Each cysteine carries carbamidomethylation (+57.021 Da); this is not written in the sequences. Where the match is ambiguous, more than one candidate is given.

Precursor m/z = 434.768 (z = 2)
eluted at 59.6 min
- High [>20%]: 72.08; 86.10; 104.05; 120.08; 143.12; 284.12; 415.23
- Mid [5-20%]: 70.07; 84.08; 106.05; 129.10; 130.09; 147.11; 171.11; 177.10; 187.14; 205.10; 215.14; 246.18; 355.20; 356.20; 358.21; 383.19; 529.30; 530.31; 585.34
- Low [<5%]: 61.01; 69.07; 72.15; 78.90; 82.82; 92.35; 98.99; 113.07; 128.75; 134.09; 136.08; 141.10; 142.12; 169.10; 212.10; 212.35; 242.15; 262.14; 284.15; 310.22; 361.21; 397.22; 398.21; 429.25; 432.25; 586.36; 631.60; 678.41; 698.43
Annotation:
143.12 a2
86.10 immonium L/I
415.23 y4
72.08 immonium V
171.11 b2
129.10 y1-H2O
70.07 immonium P
84.08 immonium K-NH3
147.11 y1
585.34 y6
130.09 y1-NH3
398.21 y4-NH3
397.22 y4-H2O
Likeliest peptide: AVLGLPNGK
Estimated confidence: very likely, 90%
Calculated mass: 867.5178 Da; Share of listed intensity explained: 44%; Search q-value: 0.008; Protein: Porphobilinogen deaminase (hemC, P56140); Protein positions: 258-266; Organism: Helicobacter pylori

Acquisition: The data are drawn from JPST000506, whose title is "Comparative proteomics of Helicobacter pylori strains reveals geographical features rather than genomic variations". Protease for the digest: trypsin.